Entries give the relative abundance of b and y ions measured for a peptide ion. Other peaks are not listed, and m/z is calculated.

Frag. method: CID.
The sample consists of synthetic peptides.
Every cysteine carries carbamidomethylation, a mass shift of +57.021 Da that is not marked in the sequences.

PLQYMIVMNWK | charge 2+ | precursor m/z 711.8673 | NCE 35
211.144 62 b2
333.192 103 y2
339.176 440 y5^2
339.203 440 b3
395.718 9 y6^2
447.235 384 y3
461.238 4 y7^2
502.266 212 b4
578.276 627 y4
606.799 123 y9^2
633.307 315 b5
663.341 39 y10^2
677.344 719 y5
746.391 392 b6
790.428 579 y6
845.459 438 b7
921.469 600 y7
976.499 272 b8
1084.532 999 y8
1090.542 105 b9
1212.590 685 y9
1276.622 62 b10
1325.674 76 y10

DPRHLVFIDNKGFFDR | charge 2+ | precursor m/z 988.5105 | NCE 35
369.188 4 b3
437.214 7 y3
506.247 1 b4
556.280 3 y9^2
584.283 7 y4
604.315 9 b10^2
619.331 1 b5
641.304 140 y5
679.349 3 y11^2
696.873 3 b12^2
718.399 5 b6
769.399 24 y6
770.407 14 b13^2
804.420 10 y13^2
843.941 22 b14^2
865.468 31 b7
882.471 120 y14^2
883.442 999 y7
901.455 52 b15^2
930.997 250 y15^2
978.552 216 b8
998.469 23 y8
1093.579 185 b9
1111.553 12 y9
1207.622 4 b10
1258.621 22 y10
1335.717 29 b11
1357.690 12 y11
1392.738 1 b12
1470.774 12 y12
1607.833 52 y13
1686.875 459 b14
1801.902 86 b15

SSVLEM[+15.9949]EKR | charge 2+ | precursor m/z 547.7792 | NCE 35
175.071 35 b2
175.119 35 y1
274.140 36 b3
290.150 2 y4^2
303.214 168 y2
354.671 5 y5^2
387.224 17 b4
411.213 82 y6^2
432.257 21 y3
460.723 122 b8^2
460.747 122 y7^2
504.263 31 y8^2
516.266 999 b5
579.292 62 y4
663.302 7 b6
708.334 141 y5
792.344 66 b7
821.419 122 y6
920.439 28 b8
920.487 28 y7
1007.519 1 y8

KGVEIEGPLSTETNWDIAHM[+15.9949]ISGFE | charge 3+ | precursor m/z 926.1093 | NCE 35
264.163 6 b5^2
285.192 6 b3
295.129 55 y2
352.150 31 y3
357.195 5 b7^2
414.235 6 b4
439.182 100 y4
454.203 3 y8^2
462.263 5 b9^2
527.319 10 b5
552.266 15 y5
556.303 7 b11^2
568.258 22 y10^2
620.825 18 b12^2
656.361 41 b6
661.298 12 y11^2
671.348 20 b13^2
699.302 11 y6
713.383 17 b7
718.319 13 y12^2
728.370 43 b14^2
768.843 27 y13^2
810.436 32 b8
821.410 127 b15^2
833.364 26 y14^2
836.361 86 y7
878.923 89 b16^2
883.888 32 y15^2
907.398 157 y8
935.465 22 b17^2
970.984 41 b18^2
1010.552 23 b10
1020.482 32 y9
1032.473 13 y18^2
1039.513 61 b19^2
1060.983 23 y19^2
1113.031 107 b20^2
1125.505 17 y20^2
1135.509 52 y10
1169.573 981 b21^2
1213.089 555 b22^2
1240.642 103 b12
1241.600 999 b23^2
1246.568 7 y22^2
1315.134 187 b24^2
1321.588 20 y11
1324.613 13 y24^2
1341.690 15 b13
1435.631 5 y12
1455.733 6 b14
1536.679 5 y13
1641.812 2 b15
1665.721 3 y14
1756.839 2 b16
1766.769 1 y15

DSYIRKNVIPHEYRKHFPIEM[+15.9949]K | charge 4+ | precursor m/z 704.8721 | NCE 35
203.066 5 b2
212.099 4 y3^2
255.141 2 b6^3
293.156 1 b7^3
294.148 52 y2
306.490 1 y7^3
317.167 4 y5^2
349.188 7 y8^3
363.873 5 b9^3
366.130 17 b3
382.208 3 b6^2
390.702 15 y6^2
396.224 1 b10^3
401.222 1 y9^3
423.191 10 y3
439.230 20 b7^2
455.576 6 y10^3
459.231 15 y7^2
479.214 21 b4
484.925 2 b12^3
488.764 40 b8^2
498.590 22 y11^3
523.279 55 y8^2
536.275 66 y4
539.279 12 b13^3
544.277 19 y12^3
545.306 157 b9^2
576.628 324 y13^3
593.833 27 b10^2
614.322 41 y14^3
633.328 104 y5
634.011 50 b15^3
635.315 46 b5
647.345 10 y15^3
662.362 44 b11^2
682.861 91 y10^2
685.359 33 y16^3
726.883 75 b12^2
728.058 19 y17^3
761.071 8 b18^3
763.410 26 b6
780.396 41 y6
808.415 16 b13^2
815.912 76 y12^2
864.438 999 y13^2
872.141 79 y20^3
877.453 17 b7
890.792 24 b21^3
901.151 14 y21^3
917.455 19 y7
920.980 25 y14^2
950.513 34 b15^2
970.514 26 y15^2
976.521 27 b8
1019.042 25 b16^2
1027.536 5 y16^2
1045.550 6 y8
1089.605 149 b9
1091.583 26 y17^2
1201.651 5 y9
1262.166 5 b20^2
1307.707 2 y20^2
1364.714 1 y10
1452.759 3 b12
1493.757 2 y11
1630.816 1 y12

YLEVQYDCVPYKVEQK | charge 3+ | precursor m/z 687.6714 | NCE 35
202.611 1 y3^2
252.145 4 y4^2
275.171 21 y2
277.155 191 b2
316.192 6 y5^2
404.214 9 y3
406.197 190 b3
446.250 51 y7^2
495.785 9 y8^2
503.282 13 y4
505.266 108 b4
575.800 92 y9^2
631.377 29 y5
633.313 239 y10^2
633.324 239 b5
714.845 447 y11^2
778.874 652 y12^2
779.866 267 b12^2
794.441 11 y6
796.388 31 b6
829.400 365 b13^2
891.493 44 y7
893.921 999 b14^2
911.415 25 b7
949.472 107 y15^2
957.951 7 b15^2
990.562 6 y8
1071.445 10 b8
1150.593 9 y9
1170.514 15 b9
1265.620 3 y10
1428.683 1 y11
1430.630 1 b11

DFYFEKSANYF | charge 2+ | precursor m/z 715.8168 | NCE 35
263.103 80 b2
329.150 148 y2
365.182 2 y6^2
426.166 187 b3
443.193 64 y3
459.206 2 b7^2
494.724 2 b8^2
503.237 2 y8^2
514.230 16 y4
551.746 31 b9^2
573.234 91 b4
584.769 143 y9^2
601.262 84 y5
633.277 999 b10^2
658.303 20 y10^2
702.277 178 b5
729.357 168 y6
830.372 58 b6
858.399 206 y7
917.404 49 b7
988.441 244 b8
1005.468 306 y8
1102.484 340 b9
1168.531 130 y9
1265.547 142 b10

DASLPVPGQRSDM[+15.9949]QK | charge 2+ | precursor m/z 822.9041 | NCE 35
274.103 43 b3
275.171 6 y2
387.187 30 b4
422.207 95 y3
483.227 6 y8^2
484.240 44 b5
511.275 6 b10^2
531.753 302 y9^2
537.234 18 y4
581.288 11 y10^2
583.309 63 b6
612.304 4 b12^2
624.266 33 y5
629.814 567 y11^2
680.361 4 b7
685.822 2 b13^2
686.356 129 y12^2
729.872 131 y13^2
737.383 5 b8
749.851 34 b14^2
765.391 788 y14^2
780.367 35 y6
865.441 6 b9
908.425 8 y7
965.447 22 y8
1021.543 25 b10
1062.500 999 y9
1108.575 21 b11
1161.568 44 y10
1223.601 219 b12
1258.621 460 y11
1370.637 23 b13
1371.705 17 y12
1458.737 1 y13
1498.695 25 b14

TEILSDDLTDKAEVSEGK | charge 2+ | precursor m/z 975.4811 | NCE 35
333.177 42 y3
344.182 204 b3
420.209 373 y4
457.266 122 b4
519.277 260 y5
532.267 49 y10^2
544.298 100 b5
588.809 13 y11^2
616.306 14 b11^2
646.322 102 y12^2
648.320 235 y6
659.325 75 b6
703.836 72 y13^2
716.346 26 b13^2
719.357 356 y7
747.352 390 y14^2
765.880 28 b14^2
774.352 160 b7
803.894 664 y15^2
809.396 32 b15^2
847.452 799 y8
860.436 999 y16^2
873.918 58 b16^2
887.436 103 b8
902.428 32 b17^2
962.479 247 y9
988.483 52 b9
1063.527 543 y10
1103.510 191 b10
1176.611 515 y11
1231.605 55 b11
1291.638 588 y12
1302.642 194 b12
1406.665 319 y13
1431.685 355 b13
1493.697 686 y14
1530.753 396 b14
1606.781 197 y15
1617.785 75 b15
1719.865 31 y16
1746.828 182 b16
1803.849 49 b17

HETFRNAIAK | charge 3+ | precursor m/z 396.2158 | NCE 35
147.113 125 y1
166.121 3 y3^2
218.150 64 y2
258.116 1 b4^2
267.109 124 b2
331.234 16 y3
336.167 49 b5^2
336.711 49 y6^2
368.156 27 b3
402.271 16 y4
410.245 20 y7^2
428.707 271 b7^2
460.769 289 y8^2
485.249 590 b8^2
515.225 11 b4
516.314 82 y5
520.767 999 b9^2
525.291 339 y9^2
671.326 6 b5
672.415 4 y6
785.369 2 b6
856.406 24 b7
920.531 2 y8
969.490 6 b8

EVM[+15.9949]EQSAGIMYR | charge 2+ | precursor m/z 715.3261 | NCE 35
229.118 29 b2
338.182 306 y2
376.154 49 b3
399.202 18 y7^2
463.232 13 y8^2
469.223 999 y3
505.196 99 b4
527.753 30 y9^2
582.307 208 y4
601.271 551 y10^2
633.255 76 b5
639.328 458 y5
710.365 160 y6
791.324 75 b7
797.397 444 y7
848.345 37 b8
925.456 163 y8
961.430 222 b9
1054.499 128 y9
1092.470 125 b10
1201.534 61 y10
1255.533 65 b11
1300.602 3 y11